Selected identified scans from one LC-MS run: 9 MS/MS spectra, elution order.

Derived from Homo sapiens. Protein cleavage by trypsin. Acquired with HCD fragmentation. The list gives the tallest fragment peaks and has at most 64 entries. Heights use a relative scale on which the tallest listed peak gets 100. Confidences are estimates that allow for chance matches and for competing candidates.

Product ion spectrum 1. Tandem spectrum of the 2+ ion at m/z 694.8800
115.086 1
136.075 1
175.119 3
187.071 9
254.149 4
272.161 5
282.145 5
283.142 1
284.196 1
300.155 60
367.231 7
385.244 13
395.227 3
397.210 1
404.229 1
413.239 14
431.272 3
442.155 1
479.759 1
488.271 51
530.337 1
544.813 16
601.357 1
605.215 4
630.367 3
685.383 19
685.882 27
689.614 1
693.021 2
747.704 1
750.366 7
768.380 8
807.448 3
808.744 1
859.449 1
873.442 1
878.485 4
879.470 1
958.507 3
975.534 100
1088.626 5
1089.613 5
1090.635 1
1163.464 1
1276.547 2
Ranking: {"EGIIPANYVQKR isolated at M+1": "90%"}
Assignments:
  136.075 immonium Y
  175.119 y1
  187.071 b2
  272.161 a3
  282.145 b3-H2O
  283.142 PAN internal
  284.196 GII internal
  300.155 b3
  385.244 a4
  395.227 b4-H2O
  404.229 y6^2+
  413.239 b4
  431.272 y3
  479.759 y8-NH3^2+
  488.271 y8^2+
  530.337 y4
  544.813 y9^2+
  601.357 y10^2+
  685.383 prec-H2O^2+
  685.882 prec-H2O^2+ M+1
  807.448 y6
  878.485 y7
  958.507 y8-NH3
  975.534 y8
  1088.626 y9

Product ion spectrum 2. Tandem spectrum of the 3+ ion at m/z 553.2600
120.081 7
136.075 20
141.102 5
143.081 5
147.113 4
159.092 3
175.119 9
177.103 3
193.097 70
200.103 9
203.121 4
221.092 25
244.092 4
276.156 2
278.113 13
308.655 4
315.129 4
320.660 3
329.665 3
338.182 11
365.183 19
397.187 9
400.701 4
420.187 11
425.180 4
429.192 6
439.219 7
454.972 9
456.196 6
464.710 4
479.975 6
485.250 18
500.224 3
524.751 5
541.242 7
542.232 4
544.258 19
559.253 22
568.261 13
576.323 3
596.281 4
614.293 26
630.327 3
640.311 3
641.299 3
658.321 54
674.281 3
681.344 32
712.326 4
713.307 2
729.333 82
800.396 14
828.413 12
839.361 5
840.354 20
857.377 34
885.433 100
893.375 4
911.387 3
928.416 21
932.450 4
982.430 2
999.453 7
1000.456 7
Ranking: {"[+42.0106]-VMEGTVAAQDEFYR": "90%"}
Assignments:
  120.081 immonium F
  136.075 immonium Y
  175.119 y1
  315.129 AQD internal
  338.182 y2
  420.187 y6-H2O^2+
  429.192 y6^2+
  456.196 y7-NH3^2+
  464.710 y7^2+
  485.250 y3
  500.224 y8^2+
  542.232 b5-H2O
  596.281 y4-H2O
  614.293 y4
  641.299 b6-H2O
  712.326 b7-H2O
  839.361 y6-H2O
  840.354 y6-NH3
  857.377 y6
  911.387 y7-NH3
  928.416 y7
  982.430 y8-NH3
  999.453 y8
  1000.456 y8 M+1

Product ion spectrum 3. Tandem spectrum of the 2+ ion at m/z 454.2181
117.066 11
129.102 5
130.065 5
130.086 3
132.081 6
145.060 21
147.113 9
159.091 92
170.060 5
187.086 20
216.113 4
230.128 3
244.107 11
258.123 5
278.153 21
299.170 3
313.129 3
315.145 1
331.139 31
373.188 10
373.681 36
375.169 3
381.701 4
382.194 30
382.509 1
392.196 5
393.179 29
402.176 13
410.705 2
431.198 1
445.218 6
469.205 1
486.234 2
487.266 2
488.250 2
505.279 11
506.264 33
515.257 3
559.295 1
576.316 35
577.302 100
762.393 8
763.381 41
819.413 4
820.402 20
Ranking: {"SGWALN[+0.9840]MK": "99%"}
Assignments:
  117.066 a2
  129.102 y1-H2O
  130.086 y1-NH3
  145.060 b2
  147.113 y1
  159.091 immonium W
  216.113 GW-CO internal
  230.128 WA-CO internal
  244.107 GW internal
  258.123 WA internal
  278.153 y2
  313.129 b3-H2O
  315.145 GWA internal
  331.139 b3
  373.681 y6-NH3^2+
  375.169 y3-H2O
  382.194 y6^2+
  393.179 y3
  402.176 b4
  410.705 y7^2+
  431.198 ALN[+0.9840]M internal
  445.218 prec-H2O^2+
  486.234 WALN[+0.9840] internal
  487.266 a5
  488.250 y4-H2O
  506.264 y4
  515.257 b5
  577.302 y5
  763.381 y6
  820.402 y7

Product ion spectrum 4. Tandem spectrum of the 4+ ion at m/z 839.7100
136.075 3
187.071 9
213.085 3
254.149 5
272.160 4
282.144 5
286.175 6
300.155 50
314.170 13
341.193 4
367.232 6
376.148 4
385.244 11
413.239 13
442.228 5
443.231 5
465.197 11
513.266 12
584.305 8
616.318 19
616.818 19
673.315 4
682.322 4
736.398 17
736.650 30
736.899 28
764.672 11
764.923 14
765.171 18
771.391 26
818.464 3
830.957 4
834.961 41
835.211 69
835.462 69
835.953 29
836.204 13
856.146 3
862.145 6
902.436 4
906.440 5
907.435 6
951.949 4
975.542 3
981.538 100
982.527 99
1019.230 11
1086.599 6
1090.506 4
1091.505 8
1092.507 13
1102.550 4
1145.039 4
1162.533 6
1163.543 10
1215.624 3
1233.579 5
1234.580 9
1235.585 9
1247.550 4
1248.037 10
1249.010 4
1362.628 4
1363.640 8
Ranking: {"EGIIPANYVQKREGVKAGTKLSLMPWFHGK isolated at M+1": "90%"}
Assignments:
  136.075 immonium Y
  187.071 b2
  272.160 a3
  282.144 b3-H2O
  300.155 b3
  341.193 y3
  385.244 a4
  413.239 b4
  764.672 y27^4+
  764.923 y27^4+ M+1
  765.171 y27^4+ M+2
  771.391 y6
  818.464 b23^3+
  834.961 prec-H2O^4+
  835.211 prec-H2O^4+ M+1
  835.462 prec-H2O^4+ M+2
  862.145 b24^3+
  902.436 y7
  981.538 y26^3+
  1019.230 y27^3+
  1102.550 y9
  1215.624 y10

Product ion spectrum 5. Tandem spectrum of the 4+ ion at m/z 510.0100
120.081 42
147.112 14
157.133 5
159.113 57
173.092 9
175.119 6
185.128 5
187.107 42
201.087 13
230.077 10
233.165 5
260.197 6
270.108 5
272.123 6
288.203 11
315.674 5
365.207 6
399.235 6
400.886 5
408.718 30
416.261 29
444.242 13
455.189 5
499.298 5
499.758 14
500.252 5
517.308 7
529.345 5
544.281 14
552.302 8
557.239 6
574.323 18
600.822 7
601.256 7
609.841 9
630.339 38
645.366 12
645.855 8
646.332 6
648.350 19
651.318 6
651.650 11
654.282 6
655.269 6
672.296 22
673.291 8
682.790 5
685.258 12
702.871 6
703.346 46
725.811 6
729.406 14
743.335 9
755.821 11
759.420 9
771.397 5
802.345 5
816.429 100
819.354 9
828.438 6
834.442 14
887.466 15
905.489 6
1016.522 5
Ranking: {"NDATAQAFLAEASVMTQLR": "90%"}
Assignments:
  120.081 immonium F
  157.133 LA-CO internal
  159.113 SV-CO internal
  173.092 AT internal
  175.119 y1
  185.128 LA internal
  187.107 SV internal
  201.087 AE internal
  230.077 b2
  272.123 AEA internal
  288.203 y2
  315.674 y5-H2O^2+
  365.207 y6-H2O^2+
  399.235 y3-NH3
  408.718 y7-H2O^2+
  416.261 y3
  444.242 y8-H2O^2+
  455.189 b5-H2O
  499.298 y4-H2O
  517.308 y4
  544.281 y10-H2O^2+
  600.822 y11-H2O^2+
  601.256 b6
  630.339 y5-H2O
  648.350 y5
  654.282 b7-H2O
  655.269 b7-NH3
  672.296 b7
  729.406 y6-H2O
  802.345 b8-NH3
  819.354 b8
  834.442 y7
  905.489 y8
  1016.522 y9-H2O

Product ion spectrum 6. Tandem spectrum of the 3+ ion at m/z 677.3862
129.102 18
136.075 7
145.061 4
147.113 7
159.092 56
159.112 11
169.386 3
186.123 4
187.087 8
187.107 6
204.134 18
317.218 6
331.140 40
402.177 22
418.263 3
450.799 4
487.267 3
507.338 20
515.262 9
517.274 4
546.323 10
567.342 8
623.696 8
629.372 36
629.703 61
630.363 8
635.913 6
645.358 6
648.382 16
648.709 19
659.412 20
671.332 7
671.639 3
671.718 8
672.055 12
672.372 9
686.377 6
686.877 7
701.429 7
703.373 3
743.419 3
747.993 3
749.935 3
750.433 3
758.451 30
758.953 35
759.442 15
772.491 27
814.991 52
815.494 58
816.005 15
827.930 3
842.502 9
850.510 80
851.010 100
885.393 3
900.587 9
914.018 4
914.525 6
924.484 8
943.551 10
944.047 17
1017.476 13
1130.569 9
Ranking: {"SGWALNMKELKLLQTIGK": "99%"}
Assignments:
  129.102 y1-H2O
  145.061 b2
  147.113 y1
  159.092 immonium W
  159.112 y3^2+
  186.123 y2-H2O
  187.107 y2-NH3
  204.134 y2
  317.218 y3
  331.140 b3
  402.177 b4
  418.263 y4
  450.799 y8^2+
  487.267 a5
  507.338 y9^2+
  515.262 b5
  546.323 y5
  567.342 y15^3+
  629.372 y16^3+
  629.703 y16^3+ M+1
  635.913 y11^2+
  659.412 y6
  671.718 prec-NH3^3+
  672.055 prec-NH3^3+ M+1
  686.377 b12^2+
  686.877 b12^2+ M+1
  701.429 y12^2+
  749.935 y13-NH3^2+
  750.433 y13-NH3^2+ M+1
  758.451 y13^2+
  758.953 y13^2+ M+1
  772.491 y7
  814.991 y14^2+
  815.494 y14^2+ M+1
  850.510 y15^2+
  851.010 y15^2+ M+1
  900.587 y8
  914.018 b16^2+
  914.525 b16^2+ M+1
  943.551 y16^2+
  944.047 y16^2+ M+1
  1017.476 b9
  1130.569 b10

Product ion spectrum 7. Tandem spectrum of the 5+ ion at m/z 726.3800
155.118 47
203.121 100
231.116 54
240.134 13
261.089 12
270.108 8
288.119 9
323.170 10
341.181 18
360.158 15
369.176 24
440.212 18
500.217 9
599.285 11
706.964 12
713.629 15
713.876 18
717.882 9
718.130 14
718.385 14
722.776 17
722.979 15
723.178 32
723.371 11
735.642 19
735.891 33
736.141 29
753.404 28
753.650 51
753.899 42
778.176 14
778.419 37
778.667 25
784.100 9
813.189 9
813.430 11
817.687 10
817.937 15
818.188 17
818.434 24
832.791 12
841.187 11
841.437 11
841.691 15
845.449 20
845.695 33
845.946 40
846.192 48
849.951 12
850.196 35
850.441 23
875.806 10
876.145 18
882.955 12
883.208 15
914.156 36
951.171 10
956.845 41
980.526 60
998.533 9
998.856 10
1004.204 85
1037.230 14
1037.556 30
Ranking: {"VMEGTVAAQDEFYRSGWALNMKELKLLQTIGK isolated at M+1": "90%"}
Assignments:
  203.121 a2
  231.116 b2
  270.108 EGT-H2O internal
  288.119 EGT internal
  360.158 b3
  500.217 b5-H2O
  599.285 b6-H2O
  722.776 prec-NH3^5+
  722.979 prec-NH3^5+ M+1
  723.178 prec-NH3^5+ M+2
  832.791 y21^3+
  875.806 y22^3+
  876.145 y22^3+ M+1
  914.156 y23^3+
  956.845 y24^3+
  980.526 y25^3+
  1004.204 y26^3+
  1037.230 y27^3+
  1037.556 y27^3+ M+1

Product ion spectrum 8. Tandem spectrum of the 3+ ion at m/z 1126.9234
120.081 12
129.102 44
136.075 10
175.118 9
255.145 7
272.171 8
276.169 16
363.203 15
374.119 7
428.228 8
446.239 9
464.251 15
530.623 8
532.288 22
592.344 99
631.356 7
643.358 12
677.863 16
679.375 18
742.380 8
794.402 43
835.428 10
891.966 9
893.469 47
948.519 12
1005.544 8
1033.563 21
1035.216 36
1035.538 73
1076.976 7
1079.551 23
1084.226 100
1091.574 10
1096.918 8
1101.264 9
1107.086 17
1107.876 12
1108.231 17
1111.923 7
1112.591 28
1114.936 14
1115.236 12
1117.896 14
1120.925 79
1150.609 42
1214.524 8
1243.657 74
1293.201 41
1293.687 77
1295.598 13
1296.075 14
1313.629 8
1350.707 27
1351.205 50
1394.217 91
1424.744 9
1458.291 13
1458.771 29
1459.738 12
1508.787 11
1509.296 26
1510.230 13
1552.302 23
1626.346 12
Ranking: {"KFSTKSDVWSFGILLWEIYSFGRVPYPR": "99%"}
Assignments:
  120.081 immonium F
  136.075 immonium Y
  175.118 y1
  255.145 y2-NH3
  272.171 y2
  276.169 b2
  363.203 b3
  446.239 b4-H2O
  464.251 b4
  532.288 y4
  592.344 b5
  631.356 y5
  677.863 y11^2+
  679.375 b6
  742.380 b13^2+
  794.402 b7
  835.428 y13^2+
  891.966 y14^2+
  893.469 b8
  1033.563 y17^2+
  1079.551 b9
  1084.226 y27^3+
  1107.086 y18^2+
  1120.925 prec-H2O^3+
  1150.609 y19^2+
  1243.657 y20^2+
  1293.201 y21^2+
  1350.707 y22^2+
  1351.205 y22^2+ M+1
  1394.217 y23^2+
  1508.787 y25^2+
  1509.296 y25^2+ M+1
  1552.302 y26^2+

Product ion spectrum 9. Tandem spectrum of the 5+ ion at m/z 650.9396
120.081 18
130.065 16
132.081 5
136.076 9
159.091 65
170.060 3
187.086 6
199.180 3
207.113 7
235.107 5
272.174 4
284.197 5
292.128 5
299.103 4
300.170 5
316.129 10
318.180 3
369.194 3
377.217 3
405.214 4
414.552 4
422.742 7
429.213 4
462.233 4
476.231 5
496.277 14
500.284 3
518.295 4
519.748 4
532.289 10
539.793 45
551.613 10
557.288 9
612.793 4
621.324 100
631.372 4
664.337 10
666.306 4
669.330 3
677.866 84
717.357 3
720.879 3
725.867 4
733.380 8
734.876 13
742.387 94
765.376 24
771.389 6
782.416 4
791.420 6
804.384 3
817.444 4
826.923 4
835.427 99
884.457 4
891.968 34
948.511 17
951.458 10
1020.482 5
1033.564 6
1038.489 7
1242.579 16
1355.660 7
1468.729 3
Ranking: {"FSTKSDVWSFGILLWEIYSFGRVPYPR": "99%"}
Assignments:
  120.081 immonium F
  136.076 immonium Y
  159.091 immonium W
  207.113 a2
  235.107 b2
  272.174 y2
  284.197 GIL internal
  292.128 SFG internal
  300.170 LW internal
  316.129 WE internal
  318.180 FGI internal
  405.214 SFGI internal
  414.552 y10^3+
  422.742 y7^2+
  429.213 LWE internal
  476.231 b8^2+
  496.277 y8^2+
  519.748 b9^2+
  532.289 y4
  539.793 y9^2+
  557.288 y13^3+
  621.324 y10^2+
  666.306 b6
  669.330 b12-H2O^2+
  677.866 y11^2+
  725.867 b13-H2O^2+
  733.380 y12-H2O^2+
  734.876 b13^2+
  742.387 y12^2+
  765.376 b7
  782.416 b14-H2O^2+
  791.420 b14^2+
  835.427 y13^2+
  884.457 b15^2+
  891.968 y14^2+
  948.511 y15^2+
  951.458 b8
  1020.482 b9-H2O
  1033.564 y17^2+
  1038.489 b9
  1242.579 b11
  1355.660 b12